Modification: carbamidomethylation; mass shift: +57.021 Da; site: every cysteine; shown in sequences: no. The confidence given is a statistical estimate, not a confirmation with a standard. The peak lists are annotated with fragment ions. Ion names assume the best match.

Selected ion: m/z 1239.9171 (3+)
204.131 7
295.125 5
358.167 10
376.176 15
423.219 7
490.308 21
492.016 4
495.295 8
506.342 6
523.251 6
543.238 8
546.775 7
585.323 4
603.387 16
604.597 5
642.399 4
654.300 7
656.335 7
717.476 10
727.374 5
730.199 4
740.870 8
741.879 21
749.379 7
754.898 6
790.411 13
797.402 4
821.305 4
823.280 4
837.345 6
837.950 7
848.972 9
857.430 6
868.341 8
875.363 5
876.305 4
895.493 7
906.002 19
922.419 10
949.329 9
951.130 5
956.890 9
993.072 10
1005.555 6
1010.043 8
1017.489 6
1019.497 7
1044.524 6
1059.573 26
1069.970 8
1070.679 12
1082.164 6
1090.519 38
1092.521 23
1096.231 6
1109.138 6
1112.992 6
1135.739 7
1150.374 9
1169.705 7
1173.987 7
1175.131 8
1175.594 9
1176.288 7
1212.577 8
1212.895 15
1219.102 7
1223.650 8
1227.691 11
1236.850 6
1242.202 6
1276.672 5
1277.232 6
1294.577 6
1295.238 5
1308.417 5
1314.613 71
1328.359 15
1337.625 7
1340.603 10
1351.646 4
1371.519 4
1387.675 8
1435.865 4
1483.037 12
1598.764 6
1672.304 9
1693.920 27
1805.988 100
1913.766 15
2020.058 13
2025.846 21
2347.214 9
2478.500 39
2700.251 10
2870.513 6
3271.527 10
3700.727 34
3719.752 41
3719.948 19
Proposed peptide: no confident match

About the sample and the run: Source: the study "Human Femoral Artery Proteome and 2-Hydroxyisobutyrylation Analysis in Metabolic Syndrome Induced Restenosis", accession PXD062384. The sample comes from Homo sapiens. Protease: trypsin. For these measurements the instrument was timsTOF Pro. Fragment m/z values are singly charged equivalents where a charge could be assigned, and as recorded otherwise.